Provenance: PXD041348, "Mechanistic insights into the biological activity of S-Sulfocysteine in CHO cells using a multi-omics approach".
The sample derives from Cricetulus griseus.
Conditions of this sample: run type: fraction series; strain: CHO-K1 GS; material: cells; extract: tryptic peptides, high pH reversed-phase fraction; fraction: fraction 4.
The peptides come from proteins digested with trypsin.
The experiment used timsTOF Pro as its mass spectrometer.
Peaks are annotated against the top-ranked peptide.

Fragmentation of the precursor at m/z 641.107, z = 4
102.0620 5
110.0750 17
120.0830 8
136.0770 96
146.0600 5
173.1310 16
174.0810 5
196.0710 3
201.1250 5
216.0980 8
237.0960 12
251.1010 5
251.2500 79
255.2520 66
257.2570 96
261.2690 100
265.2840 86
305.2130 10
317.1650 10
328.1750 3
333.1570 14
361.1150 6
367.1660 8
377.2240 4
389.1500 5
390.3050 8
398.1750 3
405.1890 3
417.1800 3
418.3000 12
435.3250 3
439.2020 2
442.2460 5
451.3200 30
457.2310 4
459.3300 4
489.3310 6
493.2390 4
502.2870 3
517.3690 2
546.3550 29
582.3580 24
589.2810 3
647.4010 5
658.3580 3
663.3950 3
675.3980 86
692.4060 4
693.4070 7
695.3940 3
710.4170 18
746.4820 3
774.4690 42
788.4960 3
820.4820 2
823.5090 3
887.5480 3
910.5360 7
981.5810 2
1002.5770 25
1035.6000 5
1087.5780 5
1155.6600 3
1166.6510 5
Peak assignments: 451.3200: y1, 582.3580: y2, 710.4170: y3, 823.5090: y4, 910.5360: y5, 981.5810: y6, 418.3000: b1, 546.3550: b2, 675.3980: b3, 774.4690: b4, 887.5480: b5, 1002.5770: b6, 692.4060: y3-H2O, 390.3050: a1, 647.4010: a3, 457.2310: int. EVLD, 136.0770: Imm-Y, 305.2130: whole tag
Rank 1: (+304.21)-LQEVLDYLTNSASLQMK(+304.21) [99%]
Modifications: a TMTpro tag on the N-terminus and a TMTpro tag on K17; Molecular formula: C101[13C]14H191N23[15N]4O35S; Calculated monoisotopic mass: 2560.4068 Da; Cleavages seen: 12 of 16; From protein: NEDD8-activating enzyme E1 catalytic subunit (Uba3, A0A8C2MVW7); Organism: Cricetulus griseus; Stretches of unproven order: Y7-S11